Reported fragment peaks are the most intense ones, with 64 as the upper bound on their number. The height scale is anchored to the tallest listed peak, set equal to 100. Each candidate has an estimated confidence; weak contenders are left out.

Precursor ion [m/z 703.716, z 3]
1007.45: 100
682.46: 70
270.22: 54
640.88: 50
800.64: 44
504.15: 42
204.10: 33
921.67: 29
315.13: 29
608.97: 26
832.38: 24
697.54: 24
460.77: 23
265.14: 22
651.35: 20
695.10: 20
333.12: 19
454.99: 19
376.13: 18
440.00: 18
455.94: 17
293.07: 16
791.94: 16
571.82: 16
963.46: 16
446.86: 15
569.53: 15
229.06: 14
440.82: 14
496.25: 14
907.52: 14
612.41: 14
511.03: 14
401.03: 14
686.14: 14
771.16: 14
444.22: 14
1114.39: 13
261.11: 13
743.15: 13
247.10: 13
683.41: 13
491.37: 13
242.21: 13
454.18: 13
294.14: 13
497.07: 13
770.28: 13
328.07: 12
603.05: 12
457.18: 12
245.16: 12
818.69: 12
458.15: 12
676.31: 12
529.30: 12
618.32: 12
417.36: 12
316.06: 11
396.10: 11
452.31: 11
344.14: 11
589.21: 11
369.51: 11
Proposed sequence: RPRPNVAEVM(ox)NIVGNIEGK (prob. 0.90)
Molecular formula: C89H153N29O28S; Theoretical neutral mass: 2108.1161 Da; Matched intensity: 16%; Cleavages seen: 6 of 18; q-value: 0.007; Taxon: Bacillus subtilis; Precursor neutral mass: 2108.126 Da; Order not fixed by the main ion series: R1-E8, V9-N11, V13-N15, G18-K19
Fragment annotation: 204.10 (y2) | 315.13 (y3-H2O) | 333.12 (y3) | 460.77 (b8++) | 640.88 (b11++) | 697.54 (b12++) | 832.38 (b15++)

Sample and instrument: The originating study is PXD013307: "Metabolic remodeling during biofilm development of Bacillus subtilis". organism=Bacillus subtilis subsp. subtilis NCIB 3610 = ATCC 6051 = DSM 10. Recorded for this sample: strain: NCIB 3610; material: pellicle biofilm cells; time: 32 h. Digestion: trypsin. Fragmentation: HCD. Fragment tolerance: 0.5 m/z.